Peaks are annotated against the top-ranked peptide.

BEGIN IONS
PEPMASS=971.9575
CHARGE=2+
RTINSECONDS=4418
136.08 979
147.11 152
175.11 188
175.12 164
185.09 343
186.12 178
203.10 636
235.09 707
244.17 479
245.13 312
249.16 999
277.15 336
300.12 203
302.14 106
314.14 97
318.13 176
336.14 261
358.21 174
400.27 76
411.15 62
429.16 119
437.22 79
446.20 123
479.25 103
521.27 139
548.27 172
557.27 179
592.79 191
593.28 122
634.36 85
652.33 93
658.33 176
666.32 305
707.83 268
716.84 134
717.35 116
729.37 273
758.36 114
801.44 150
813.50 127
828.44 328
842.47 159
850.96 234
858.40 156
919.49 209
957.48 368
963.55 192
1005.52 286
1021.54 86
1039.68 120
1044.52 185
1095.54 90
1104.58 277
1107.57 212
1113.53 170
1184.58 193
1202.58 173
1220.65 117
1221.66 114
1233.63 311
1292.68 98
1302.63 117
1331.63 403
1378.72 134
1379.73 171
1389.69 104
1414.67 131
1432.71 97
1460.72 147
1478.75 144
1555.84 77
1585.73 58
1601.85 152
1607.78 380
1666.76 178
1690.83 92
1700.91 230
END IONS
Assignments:
| m/z | ion |
|---|---|
| 235.09 | y2 |
| 336.14 | y3 |
| 1666.76 | y15 |
| 277.15 | b2 |
| 521.27 | b4 |
| 634.36 | b5 |
| 1005.52 | b8 |
| 1104.58 | b9 |
| 1233.63 | b10 |
| 1478.75 | b13 |
| 1607.78 | b14 |
| 318.13 | y3-H2O |
| 1302.63 | b11-H2O |
| 1389.69 | b12-H2O |
| 1460.72 | b13-H2O |
| 1690.83 | b15-H2O |
| 249.16 | a2 |
| 302.14 | int. AET |
| 358.21 | int. PFI |
| 437.22 | int. HAVE |
| 658.33 | int. PFIYH |
| 729.37 | int. PFIYHA |
| 136.08 | imm. Y |
Putative IDs:
1. LYPFIYHAVESSAETTD	0.99
Chemical formula: C89H127N19O30
Monoisotopic mass: 1941.8996 Da
Share of listed intensity explained: 40%
Bonds covered: 9 of 16
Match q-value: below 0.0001
Measured neutral mass: 1941.900 Da
Likely also present: NVSYVSAISTPIFSAQEK [z=2] - y1 147.11, y8 919.49, y10 1107.57, y11 1220.65, y13 1378.72, b13 1379.73

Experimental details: The specimen is from Mus musculus. Digest: trypsin. Acquired on Q Exactive HF-X with HCD.